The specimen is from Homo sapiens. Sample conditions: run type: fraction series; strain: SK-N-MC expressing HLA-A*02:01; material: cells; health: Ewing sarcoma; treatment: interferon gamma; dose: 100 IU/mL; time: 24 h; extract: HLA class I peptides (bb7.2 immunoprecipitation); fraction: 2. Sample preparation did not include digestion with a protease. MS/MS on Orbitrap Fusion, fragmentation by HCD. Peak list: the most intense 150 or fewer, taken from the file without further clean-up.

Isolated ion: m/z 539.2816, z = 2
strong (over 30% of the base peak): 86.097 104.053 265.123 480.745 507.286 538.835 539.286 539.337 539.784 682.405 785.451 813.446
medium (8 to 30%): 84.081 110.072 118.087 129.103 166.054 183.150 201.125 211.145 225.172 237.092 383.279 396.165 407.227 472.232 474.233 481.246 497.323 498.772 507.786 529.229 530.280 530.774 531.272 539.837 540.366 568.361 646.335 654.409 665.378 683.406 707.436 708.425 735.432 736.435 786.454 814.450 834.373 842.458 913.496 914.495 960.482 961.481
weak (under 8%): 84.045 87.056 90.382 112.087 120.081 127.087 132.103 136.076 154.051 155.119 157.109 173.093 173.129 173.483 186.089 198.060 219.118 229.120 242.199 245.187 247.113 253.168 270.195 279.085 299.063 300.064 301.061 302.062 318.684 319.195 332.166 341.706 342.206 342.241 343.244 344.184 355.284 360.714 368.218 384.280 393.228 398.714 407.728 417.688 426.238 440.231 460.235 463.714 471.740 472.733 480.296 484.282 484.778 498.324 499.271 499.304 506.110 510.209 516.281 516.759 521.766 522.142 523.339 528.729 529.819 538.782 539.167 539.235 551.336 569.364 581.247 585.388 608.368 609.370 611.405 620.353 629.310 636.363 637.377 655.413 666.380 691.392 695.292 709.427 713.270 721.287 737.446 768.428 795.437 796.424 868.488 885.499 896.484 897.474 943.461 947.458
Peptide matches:
- RLINANMM[Oxidation]V	0.99
Mods: oxidation on M8
Formula: C44H80N14O13S2
Precursor mass error: +1.5 ppm
Intensity explained: 65%
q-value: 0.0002
Neutral mass: 1076.549 Da
Labelled peaks: 539.29 precursor(2+), 682.41 b6, 813.45 b7, 539.78 precursor(2+) M+1, 480.75 b8(2+), 507.29 precursor-CH4SO(2+), 785.45 a7, 265.12 y2, 104.05 imm M, 86.10 imm L/I, 814.45 b7 M+1, 530.77 precursor-NH3(2+), 683.41 b6 M+1, 568.36 b5, 481.25 b8(2+) M+1, 507.79 precursor-CH4SO(2+) M+1, 497.32 b4, 407.23 b7(2+), 472.23 b8-NH3(2+), 654.41 a6, 960.48 b8, 530.28 precursor-H2O(2+), 383.28 b3, 201.13 y2-CH4SO, 540.37 a5, 786.45 a7 M+1, 665.38 b6-NH3, 396.17 y3, 118.09 y1, 531.27 precursor-NH3(2+) M+1, 961.48 b8 M+1, 341.71 b6(2+), 87.06 imm N, 270.20 b2, 253.17 b2-NH3, 407.73 b7(2+) M+1, 695.29 y6, 279.09 internal MM[Oxidation], 355.28 a3, 510.21 y4, 569.36 b5 M+1, 796.42 b7-NH3, 472.73 b8-NH3(2+) M+1, 186.09 internal NA, 480.30 b4-NH3, 398.71 b7-NH3(2+), 795.44 b7-H2O, 943.46 b8-NH3, 498.32 b4 M+1, 112.09 imm R-NH3, 655.41 a6 M+1, 551.34 b5-NH3, 332.17 y3-CH4SO, 896.48 b8-CH4SO, 242.20 a2, 581.25 y5, 471.74 b8-H2O(2+), 384.28 b3 M+1, 666.38 b6-NH3 M+1, 247.11 y2-H2O, 342.21 b6(2+) M+1